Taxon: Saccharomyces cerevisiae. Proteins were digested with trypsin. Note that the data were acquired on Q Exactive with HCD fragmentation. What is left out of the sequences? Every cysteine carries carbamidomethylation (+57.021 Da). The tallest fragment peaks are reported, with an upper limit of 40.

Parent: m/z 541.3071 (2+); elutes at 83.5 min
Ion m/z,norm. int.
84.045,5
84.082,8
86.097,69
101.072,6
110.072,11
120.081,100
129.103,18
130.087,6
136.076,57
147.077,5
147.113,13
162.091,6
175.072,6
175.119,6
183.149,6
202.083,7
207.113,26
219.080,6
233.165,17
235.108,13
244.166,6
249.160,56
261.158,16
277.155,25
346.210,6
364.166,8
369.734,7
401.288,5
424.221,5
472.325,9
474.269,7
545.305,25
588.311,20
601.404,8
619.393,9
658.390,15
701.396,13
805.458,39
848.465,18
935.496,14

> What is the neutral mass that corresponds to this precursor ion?
1080.600 Da, calculated as (m/z − 1.00728) × 2.

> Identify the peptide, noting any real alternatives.
YLFIAQAQK (very strong, 99%)

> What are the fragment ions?
147.113 is y1 | 346.210 is y3 | 474.269 is y4 | 545.305 is y5 | 658.390 is y6 | 805.458 is y7 | 277.155 is b2 | 424.221 is b3 | 935.496 is b8 | 129.103 is y1-H2O | 130.087 is y1-NH3 | 249.160 is a2 | 84.045 is immonium Q-NH3 | 84.082 is immonium K-NH3 | 86.097 is immonium L/I | 101.072 is immonium Q | 120.081 is immonium F | 136.076 is immonium Y

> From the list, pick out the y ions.
y1, y3, y4, y5, y6 and y7.